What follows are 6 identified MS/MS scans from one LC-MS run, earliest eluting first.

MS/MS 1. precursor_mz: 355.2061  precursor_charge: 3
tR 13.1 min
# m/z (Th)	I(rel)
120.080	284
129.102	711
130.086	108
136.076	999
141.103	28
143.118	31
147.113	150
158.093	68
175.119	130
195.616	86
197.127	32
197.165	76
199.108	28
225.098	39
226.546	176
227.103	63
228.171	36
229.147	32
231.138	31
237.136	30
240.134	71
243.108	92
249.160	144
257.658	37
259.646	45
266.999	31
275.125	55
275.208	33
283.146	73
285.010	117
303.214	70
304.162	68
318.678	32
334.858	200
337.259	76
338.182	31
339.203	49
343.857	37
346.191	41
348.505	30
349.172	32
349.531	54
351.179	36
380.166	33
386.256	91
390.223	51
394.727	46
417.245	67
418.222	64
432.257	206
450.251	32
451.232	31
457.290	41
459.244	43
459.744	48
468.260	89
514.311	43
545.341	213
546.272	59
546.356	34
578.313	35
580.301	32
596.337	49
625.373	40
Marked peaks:
- 147.113: y1 +K
- 275.208: y2 +K
- 625.373: y5 +NHV
- 394.727: y6++ +Y
- 468.260: y7++ +F
- 459.244: b7++
- 129.102: y1-H2O
- 130.086: y1-NH3
- 459.744: y7-NH3++
- 450.251: b7-H2O++
- 349.531: parent-NH3+++
- 351.179: int NHV
- 120.080: immonium F
- 136.076: immonium Y
Matches:
1. KFYNHVKK [99%]
Organism: Fervidobacterium pennivorans
Residues the ladder does not order: N4-V6

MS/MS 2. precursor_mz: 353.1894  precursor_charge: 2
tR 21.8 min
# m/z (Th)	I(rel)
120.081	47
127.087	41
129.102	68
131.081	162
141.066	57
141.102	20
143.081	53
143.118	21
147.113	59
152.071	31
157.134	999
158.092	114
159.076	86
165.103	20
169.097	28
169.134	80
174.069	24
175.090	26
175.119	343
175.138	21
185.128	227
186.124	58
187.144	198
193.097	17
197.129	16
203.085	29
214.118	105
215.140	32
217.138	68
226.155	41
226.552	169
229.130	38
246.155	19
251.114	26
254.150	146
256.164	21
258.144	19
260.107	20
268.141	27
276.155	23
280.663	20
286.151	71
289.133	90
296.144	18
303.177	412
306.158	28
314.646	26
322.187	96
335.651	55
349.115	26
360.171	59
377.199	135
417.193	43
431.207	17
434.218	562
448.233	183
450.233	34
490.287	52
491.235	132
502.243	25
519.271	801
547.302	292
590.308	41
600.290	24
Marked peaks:
- 175.119: y1 +R
- 246.155: y2 +A
- 303.177: y3 +G
- 434.218: y4 +M
- 547.302: y5 +L
- 159.076: b2 +GT
- 158.092: y1-NH3
- 229.130: y2-NH3
- 286.151: y3-NH3
- 417.193: y4-NH3
- 141.066: b2-H2O
- 254.150: b3-H2O
- 131.081: a2
- 260.107: int MGA
Matches:
1. GTLMGAR [99%]
Organism: Fervidobacterium pennivorans
Residues the ladder does not order: G1-T2
Apparently also in the isolation window: AIAAAMR, 2+, precursor 352.20. Ions: b2 185.128, b3 256.164, y2 306.158, y3 377.199, y4 448.233, y5 519.271

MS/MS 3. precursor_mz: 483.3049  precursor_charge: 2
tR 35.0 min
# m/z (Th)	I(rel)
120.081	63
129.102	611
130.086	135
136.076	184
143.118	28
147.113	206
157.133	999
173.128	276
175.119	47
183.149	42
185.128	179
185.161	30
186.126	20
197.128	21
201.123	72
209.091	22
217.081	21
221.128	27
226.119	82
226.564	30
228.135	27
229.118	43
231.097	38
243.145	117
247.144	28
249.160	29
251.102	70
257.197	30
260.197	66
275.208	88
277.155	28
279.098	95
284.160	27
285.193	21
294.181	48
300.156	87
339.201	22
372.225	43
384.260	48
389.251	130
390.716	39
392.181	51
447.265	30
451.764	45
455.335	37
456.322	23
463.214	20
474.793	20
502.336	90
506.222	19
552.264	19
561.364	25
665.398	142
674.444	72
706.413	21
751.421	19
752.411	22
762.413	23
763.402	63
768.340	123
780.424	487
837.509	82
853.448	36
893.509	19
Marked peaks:
- 147.113: y1 +K
- 260.197: y2 +L
- 561.364: y5 +STI
- 674.444: y6 +L
- 837.509: y7 +Y
- 706.413: b6
- 129.102: y1-H2O
- 130.086: y1-NH3
- 456.322: y4-H2O
- 474.793: parent-NH3++
- 136.076: immonium Y
Matches:
1. KYLSTILK [90%]
Organism: Fervidobacterium pennivorans
Residues the ladder does not order: S4-I6

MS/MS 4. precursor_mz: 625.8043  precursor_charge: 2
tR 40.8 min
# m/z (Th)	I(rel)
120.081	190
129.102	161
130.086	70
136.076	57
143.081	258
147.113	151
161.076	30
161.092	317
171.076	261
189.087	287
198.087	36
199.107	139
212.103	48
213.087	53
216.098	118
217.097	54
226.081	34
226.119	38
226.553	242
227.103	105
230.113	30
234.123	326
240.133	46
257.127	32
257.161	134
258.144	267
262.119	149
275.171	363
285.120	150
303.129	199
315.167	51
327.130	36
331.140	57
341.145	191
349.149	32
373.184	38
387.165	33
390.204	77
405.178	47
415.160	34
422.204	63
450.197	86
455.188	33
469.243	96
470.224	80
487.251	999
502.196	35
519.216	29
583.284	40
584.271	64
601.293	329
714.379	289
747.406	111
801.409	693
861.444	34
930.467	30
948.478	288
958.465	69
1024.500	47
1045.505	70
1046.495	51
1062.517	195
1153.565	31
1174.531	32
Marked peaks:
- 147.113: y1 +K
- 275.171: y2 +Q
- 487.251: y4 +PD
- 601.293: y5 +N
- 714.379: y6 +L
- 801.409: y7 +S
- 948.478: y8 +F
- 1062.517: y9 +N
- 189.087: b2 +ST
- 303.129: b3 +N
- 450.197: b4 +F
- 129.102: y1-H2O
- 130.086: y1-NH3
- 257.161: y2-H2O
- 258.144: y2-NH3
- 469.243: y4-H2O
- 470.224: y4-NH3
- 583.284: y5-H2O
- 584.271: y5-NH3
- 930.467: y8-H2O
- 171.076: b2-H2O
- 285.120: b3-H2O
- 519.216: b5-H2O
- 161.092: a2
- 422.204: a4
- 198.087: int TN-H2O
- 212.103: int NP
- 213.087: int PD
- 216.098: int TN
- 234.123: int NF-CO
- 262.119: int NF
- 315.167: int SLN
- 327.130: int NPD
- 331.140: int NFS-H2O
- 341.145: int PDQ
- 349.149: int NFS
- 455.188: int NPDQ
- 120.081: immonium F
Matches:
1. STNFSLNPDQK [99%]
Organism: Fervidobacterium pennivorans
Residues the ladder does not order: S1-T2, P8-D9

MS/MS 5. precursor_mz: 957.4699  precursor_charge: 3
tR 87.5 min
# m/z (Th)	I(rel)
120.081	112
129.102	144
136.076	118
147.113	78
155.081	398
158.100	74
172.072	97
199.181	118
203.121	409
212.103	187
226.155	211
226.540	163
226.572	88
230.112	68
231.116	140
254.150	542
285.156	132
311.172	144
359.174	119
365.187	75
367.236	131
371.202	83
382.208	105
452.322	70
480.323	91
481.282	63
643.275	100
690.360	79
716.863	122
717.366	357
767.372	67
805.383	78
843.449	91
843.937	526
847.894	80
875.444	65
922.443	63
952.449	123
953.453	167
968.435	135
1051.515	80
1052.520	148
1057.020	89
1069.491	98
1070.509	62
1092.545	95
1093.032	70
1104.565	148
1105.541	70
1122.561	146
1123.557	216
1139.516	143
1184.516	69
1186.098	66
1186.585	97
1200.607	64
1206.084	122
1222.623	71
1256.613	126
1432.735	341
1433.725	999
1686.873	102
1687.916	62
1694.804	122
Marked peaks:
- 147.113: y1 +K
- 365.187: y3 +SM
- 643.275: y5 +YD
- 968.435: y8 +PLD
- 1069.491: y9 +T
- 1184.516: y10 +D
- 1694.804: y15
- 847.894: y15++
- 1057.020: y19++
- 1092.545: y20++ +A
- 1206.084: y23++ +GGL
- 1256.613: y24++ +T
- 231.116: b2 +MV
- 359.174: b3 +Q
- 1686.873: b17
- 843.937: b17++
- 129.102: y1-H2O
- 1105.541: b22-H2O++
- 203.121: a2
- 212.103: int AGT-H2O
- 230.112: int AGT
- 120.081: immonium F
- 136.076: immonium Y
Matches:
1. MVQTGGLAGTFIGPDKLDTPLDYDSMK [90%]
Organism: Fervidobacterium pennivorans
Residues the ladder does not order: M1-V2, G5-L7, G9-I12, G13-L17, P20-D22, Y23-D24, S25-M26

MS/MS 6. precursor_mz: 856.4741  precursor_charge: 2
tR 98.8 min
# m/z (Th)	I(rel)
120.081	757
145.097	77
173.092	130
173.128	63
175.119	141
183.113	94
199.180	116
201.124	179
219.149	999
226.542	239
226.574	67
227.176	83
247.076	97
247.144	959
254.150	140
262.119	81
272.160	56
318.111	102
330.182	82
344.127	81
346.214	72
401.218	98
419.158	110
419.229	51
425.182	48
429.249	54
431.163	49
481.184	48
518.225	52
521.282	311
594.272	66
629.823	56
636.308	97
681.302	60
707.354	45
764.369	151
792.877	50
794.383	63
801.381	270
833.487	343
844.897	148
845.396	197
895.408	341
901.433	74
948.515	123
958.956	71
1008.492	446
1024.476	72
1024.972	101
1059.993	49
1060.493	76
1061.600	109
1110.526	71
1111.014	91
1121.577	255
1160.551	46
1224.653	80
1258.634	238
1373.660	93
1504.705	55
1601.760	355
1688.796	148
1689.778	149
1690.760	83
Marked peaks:
- 175.119: y1 +R
- 833.487: y7
- 948.515: y8 +D
- 1061.600: y9 +I
- 1224.653: y10 +Y
- 227.176: b2 +II
- 199.180: a2
- 120.081: immonium F
Matches:
1. IIFNYIDPYTAIIR [90%]
Organism: Fervidobacterium pennivorans
Residues the ladder does not order: F3-N4, P8-I13
Apparently also in the isolation window: VFVTAMDISPMDHLLMQDAFQR, 3+, precursor 855.75. Ions: b2 247.144, b3 346.214, y4 521.282, y5 636.308, b7 764.369, y7 895.408, y8 1008.492, y9 1121.577, y10 1258.634, y11 1373.660, y12 1504.705, y13 1601.760, y14 1688.796

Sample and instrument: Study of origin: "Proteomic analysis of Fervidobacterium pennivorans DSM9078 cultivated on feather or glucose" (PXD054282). Organism of origin: Fervidobacterium pennivorans DSM 9078. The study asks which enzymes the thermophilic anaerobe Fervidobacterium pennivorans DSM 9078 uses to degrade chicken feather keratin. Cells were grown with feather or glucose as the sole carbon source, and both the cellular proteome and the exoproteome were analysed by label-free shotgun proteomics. The sample: strain: DSM 9078; genome: CP003260. Cleavage enzyme: trypsin. The experiment used Orbitrap Exploris 480 as its mass spectrometer.